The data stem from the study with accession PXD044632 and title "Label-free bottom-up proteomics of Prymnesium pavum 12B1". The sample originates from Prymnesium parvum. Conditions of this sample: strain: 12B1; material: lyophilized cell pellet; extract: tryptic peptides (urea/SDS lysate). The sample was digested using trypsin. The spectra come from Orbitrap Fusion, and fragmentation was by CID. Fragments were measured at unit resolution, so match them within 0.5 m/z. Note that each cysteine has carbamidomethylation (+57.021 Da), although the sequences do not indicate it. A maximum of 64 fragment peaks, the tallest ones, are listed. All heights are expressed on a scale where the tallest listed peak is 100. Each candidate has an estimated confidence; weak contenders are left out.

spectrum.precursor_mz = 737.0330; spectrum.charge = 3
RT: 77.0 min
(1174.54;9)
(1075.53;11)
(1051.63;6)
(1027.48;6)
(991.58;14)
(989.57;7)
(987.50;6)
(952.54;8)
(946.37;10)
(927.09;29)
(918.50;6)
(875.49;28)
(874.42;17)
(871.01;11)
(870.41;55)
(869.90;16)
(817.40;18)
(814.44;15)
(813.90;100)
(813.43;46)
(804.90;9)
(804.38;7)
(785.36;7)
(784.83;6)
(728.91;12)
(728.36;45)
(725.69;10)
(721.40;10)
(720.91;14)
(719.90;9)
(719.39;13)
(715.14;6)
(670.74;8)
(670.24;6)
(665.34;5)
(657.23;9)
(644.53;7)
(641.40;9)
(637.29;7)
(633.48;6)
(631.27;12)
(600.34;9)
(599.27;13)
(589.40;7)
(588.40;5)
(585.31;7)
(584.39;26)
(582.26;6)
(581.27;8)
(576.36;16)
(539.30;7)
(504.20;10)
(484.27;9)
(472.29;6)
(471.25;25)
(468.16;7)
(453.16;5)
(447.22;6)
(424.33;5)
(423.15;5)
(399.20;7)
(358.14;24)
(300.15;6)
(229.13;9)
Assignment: LDELLGQTYGIGLHHDQSGR, very high
PTMs: none | Error: -6.9 ppm | Backbone bonds with an ion: 9 of 19 | Precursor neutral mass: 2208.077 Da | Order not shown by the fragments: L1-D2, Y9-D16, S18-R20
Peak assignments:
m/z 813.43: y15++
m/z 584.39: b5+
m/z 471.25: b4+
m/z 358.14: b3+
m/z 869.90: y16++
m/z 720.91: y13++
m/z 631.27: b17+++ or b12++
m/z 946.37: b17++
m/z 229.13: b2+
m/z 641.40: b6+
m/z 585.31: b5+ isotope
m/z 804.38: y15-H2O++
m/z 670.24: y12++
m/z 447.22: y4+
m/z 784.83: y14++
m/z 472.29: b4+ isotope
m/z 453.16: b4-H2O+